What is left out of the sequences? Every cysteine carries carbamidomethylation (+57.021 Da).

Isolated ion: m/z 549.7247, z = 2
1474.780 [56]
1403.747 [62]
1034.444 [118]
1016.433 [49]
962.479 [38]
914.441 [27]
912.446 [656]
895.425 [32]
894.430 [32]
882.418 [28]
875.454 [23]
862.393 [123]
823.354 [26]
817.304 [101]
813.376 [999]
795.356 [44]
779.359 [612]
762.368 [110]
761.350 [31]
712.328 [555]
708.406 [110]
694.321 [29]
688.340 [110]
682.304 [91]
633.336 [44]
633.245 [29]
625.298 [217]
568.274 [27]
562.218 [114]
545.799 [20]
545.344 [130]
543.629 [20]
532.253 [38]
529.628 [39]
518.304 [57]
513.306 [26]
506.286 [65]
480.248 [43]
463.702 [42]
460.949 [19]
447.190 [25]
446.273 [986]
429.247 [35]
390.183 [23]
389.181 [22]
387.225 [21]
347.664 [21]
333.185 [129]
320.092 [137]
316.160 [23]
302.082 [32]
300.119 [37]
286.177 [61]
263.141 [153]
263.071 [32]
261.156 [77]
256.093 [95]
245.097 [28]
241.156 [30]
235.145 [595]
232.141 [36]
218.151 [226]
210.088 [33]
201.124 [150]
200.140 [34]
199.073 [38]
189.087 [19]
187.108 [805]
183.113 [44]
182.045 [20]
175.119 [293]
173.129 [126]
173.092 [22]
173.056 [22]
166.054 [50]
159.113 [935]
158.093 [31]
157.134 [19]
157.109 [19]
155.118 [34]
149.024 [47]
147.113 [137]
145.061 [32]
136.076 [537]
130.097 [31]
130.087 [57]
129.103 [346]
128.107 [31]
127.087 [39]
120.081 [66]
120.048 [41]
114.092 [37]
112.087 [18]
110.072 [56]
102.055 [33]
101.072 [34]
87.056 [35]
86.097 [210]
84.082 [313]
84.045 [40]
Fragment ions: 84.08: imm K-17, 120.08: imm F, 129.10: y1-18, 130.09: y1-17, 145.06: a2, 147.11: y1, 173.06: b2, 200.14: y2-18, 201.12: y2-17, 218.15: y2, 256.09: b3-64, 302.08: b3-18, 320.09: b3, 390.18: y7^2, 463.70: y8^2, 480.25: y4, 682.30: y6, 761.35: y7-18, 779.36: y7, 817.30: b8-64, 862.39: y8-64
Shortlist:
* GDM[Oxidation]PSDFDAK (prob. 0.90)
Molecular formula: C45H67N11O19S
Calculated monoisotopic mass: 1097.4335 Da
Precursor error: +1.2 ppm
Explained intensity: 21%
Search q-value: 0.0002

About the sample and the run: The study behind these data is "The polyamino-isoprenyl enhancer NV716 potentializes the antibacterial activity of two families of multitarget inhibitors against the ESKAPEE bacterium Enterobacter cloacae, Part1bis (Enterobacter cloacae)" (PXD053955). Biological source: Enterobacter cloacae. Recorded for this sample: strain: ATCC 23355; material: cell lysate; extract: streptavidin enrichment of click-labelled proteins. Cleavage enzyme: trypsin. Data acquired on Q Exactive Plus. Note that fragments of known charge are reported as if singly charged.